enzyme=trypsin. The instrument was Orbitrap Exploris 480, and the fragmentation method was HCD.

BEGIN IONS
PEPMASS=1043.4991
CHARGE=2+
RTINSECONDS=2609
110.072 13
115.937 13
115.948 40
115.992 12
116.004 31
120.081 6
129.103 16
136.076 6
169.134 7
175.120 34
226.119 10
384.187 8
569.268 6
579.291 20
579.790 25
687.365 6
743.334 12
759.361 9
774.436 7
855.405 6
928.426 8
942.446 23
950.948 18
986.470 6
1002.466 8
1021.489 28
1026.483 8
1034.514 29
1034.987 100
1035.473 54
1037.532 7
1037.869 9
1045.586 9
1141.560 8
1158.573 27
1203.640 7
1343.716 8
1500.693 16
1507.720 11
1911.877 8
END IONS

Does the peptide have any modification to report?
No.

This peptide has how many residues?
Peptide length = 17 residues.

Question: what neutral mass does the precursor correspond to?
Result 2084.984 Da; calc: (m/z − 1.00728) × 2.

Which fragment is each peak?
175.120 y1 +R, 579.291 y4 +QFE, 855.405 y6 +FE, 1002.466 y7 +F, 1158.573 y8 +R, 579.790 y8^2, 759.361 y11^2 +PFD, 950.948 y15^2, 986.470 y16^2 +A, 569.268 b6, 928.426 b9 +PFD, 1507.720 b13, 1911.877 b16 +QFE, 1141.560 y8-NH3, 1500.693 y11-NH3, 942.446 y15-NH3^2, 1034.987 prec-NH3^2, 226.119 int(PQ), 384.187 int(PQGT), 120.081 immonium F

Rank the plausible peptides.
NAPQGTPFDRFFEQFER (confidence 99%)

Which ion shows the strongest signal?
The annotation at m/z 1034.987 is prec-NH3^2, which stands for the whole peptide after loss of ammonia.

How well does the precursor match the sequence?
Theory gives m/z 1043.4925; the error is then +6.3 ppm.